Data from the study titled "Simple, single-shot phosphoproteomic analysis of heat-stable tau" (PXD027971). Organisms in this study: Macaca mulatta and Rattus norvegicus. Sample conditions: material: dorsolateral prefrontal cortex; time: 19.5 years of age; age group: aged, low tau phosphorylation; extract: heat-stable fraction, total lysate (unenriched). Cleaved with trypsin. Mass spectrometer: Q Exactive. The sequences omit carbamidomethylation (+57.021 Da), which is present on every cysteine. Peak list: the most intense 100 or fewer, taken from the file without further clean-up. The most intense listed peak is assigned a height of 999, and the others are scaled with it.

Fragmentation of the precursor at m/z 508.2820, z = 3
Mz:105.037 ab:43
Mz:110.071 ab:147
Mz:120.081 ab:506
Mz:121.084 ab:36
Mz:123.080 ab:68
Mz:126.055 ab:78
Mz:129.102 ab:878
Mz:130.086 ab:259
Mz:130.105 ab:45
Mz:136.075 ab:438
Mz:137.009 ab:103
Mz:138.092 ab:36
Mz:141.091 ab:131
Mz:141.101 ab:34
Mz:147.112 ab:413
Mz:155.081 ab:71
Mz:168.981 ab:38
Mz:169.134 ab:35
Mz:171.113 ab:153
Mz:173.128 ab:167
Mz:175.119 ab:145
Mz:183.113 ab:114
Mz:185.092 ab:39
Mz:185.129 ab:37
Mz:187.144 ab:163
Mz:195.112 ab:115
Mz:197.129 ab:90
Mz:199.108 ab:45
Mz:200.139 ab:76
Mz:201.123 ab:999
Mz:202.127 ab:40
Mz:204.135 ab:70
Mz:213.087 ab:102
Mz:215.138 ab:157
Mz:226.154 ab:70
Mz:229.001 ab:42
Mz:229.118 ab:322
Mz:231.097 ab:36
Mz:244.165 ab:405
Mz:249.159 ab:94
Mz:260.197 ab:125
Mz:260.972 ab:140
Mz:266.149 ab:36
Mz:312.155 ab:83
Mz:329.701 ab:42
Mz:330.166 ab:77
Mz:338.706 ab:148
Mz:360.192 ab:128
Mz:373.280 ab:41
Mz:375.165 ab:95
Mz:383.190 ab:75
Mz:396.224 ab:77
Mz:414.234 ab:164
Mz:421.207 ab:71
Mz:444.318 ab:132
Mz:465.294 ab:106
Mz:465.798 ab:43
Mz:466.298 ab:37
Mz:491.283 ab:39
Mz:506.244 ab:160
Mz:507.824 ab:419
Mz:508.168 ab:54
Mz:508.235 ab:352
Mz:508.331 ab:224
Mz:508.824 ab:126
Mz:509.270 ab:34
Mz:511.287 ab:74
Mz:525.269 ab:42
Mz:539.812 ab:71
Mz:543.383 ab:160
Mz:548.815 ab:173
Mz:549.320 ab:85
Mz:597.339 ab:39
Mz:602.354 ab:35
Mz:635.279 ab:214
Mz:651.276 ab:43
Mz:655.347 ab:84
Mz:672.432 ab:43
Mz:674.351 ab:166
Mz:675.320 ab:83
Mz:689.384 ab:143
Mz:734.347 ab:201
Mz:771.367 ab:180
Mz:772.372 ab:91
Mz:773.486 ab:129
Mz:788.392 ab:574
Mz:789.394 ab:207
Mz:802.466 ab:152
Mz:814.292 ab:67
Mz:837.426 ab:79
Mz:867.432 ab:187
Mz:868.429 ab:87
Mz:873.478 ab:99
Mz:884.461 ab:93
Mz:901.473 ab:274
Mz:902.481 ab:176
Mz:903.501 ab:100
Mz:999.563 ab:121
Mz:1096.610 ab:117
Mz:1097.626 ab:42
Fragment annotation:
  147.112 y1 +K
  260.197 y2 +I
  373.280 y3 +L
  187.144 y3++
  444.318 y4 +A
  543.383 y5 +V
  672.432 y6 +E
  773.486 y7 +T
  999.563 y9 +PE
  1096.610 y10 +P
  548.815 y10++
  597.339 y11++ +P
  229.118 b2 +DL
  330.166 b3 +T
  129.102 y1-H2O
  130.086 y1-NH3
  491.283 y9-H2O++
  539.812 y10-H2O++
  312.155 b3-H2O
  201.123 a2
  421.207 internal-PPPE
  130.105 y1-H2O M+1
  202.127 a2 M+1
  549.320 y10++ M+1
Suggested sequence: DLTPPPETEVALIK
Confidence: firm
PTMs: none | Elemental formula: C69H115N15O23 | Mass error: -3.2 ppm | Share of listed intensity explained: 32% | Backbone bonds with an ion: 11 of 13 | Residues the ladder does not order: D1-L2, P6-E7